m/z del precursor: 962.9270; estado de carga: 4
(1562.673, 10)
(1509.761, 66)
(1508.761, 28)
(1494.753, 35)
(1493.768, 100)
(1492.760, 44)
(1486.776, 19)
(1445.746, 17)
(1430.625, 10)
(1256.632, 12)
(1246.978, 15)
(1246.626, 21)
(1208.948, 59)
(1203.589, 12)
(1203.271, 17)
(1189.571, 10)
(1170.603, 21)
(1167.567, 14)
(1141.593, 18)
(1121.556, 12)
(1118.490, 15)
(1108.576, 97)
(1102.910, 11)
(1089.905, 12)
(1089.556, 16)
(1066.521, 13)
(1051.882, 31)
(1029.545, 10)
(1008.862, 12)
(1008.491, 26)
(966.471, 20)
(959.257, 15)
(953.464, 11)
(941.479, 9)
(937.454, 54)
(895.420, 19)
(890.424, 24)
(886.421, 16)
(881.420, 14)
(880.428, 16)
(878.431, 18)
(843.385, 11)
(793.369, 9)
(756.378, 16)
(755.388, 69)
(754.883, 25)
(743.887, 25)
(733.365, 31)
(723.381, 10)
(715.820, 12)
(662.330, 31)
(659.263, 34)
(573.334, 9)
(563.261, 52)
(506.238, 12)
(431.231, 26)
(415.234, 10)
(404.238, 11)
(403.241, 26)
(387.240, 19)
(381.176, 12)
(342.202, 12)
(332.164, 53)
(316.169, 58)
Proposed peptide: ACGKAGCALLGGETAEMPDMYPPGEYDLAGFAVGAMER, fairly confident, 90%
Calculated monoisotopic mass: 3847.7024 Da
Bonds covered: 9 of 37
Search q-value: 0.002
Protein: Trifunctional purine biosynthetic protein adenosine-3 (GART, P22102)
Position in protein: 558-595
Measured neutral mass: 3847.679 Da
Order not shown by the fragments: A1-Y21, G24-L28, A35-R38
Matched peaks: 506.238 is y4+, 563.261 is y5+ +G, 662.330 is y6+ +V, 733.365 is y7+ +A, 880.428 is y8+ +F, 937.454 is y9+ +G, 1008.491 is y10+ +A, 793.369 is y15++, 890.424 is y17++ +PP, 881.420 is y17-H2O++

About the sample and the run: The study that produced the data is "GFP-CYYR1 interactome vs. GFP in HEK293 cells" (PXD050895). The biological source of the sample is Homo sapiens. Sample details: strain: HEK293; material: cell lysate; extract: GFP-Trap affinity pull-down. The proteins underwent trypsin digestion. Recorded with HCD fragmentation (instrument: Q Exactive HF-X).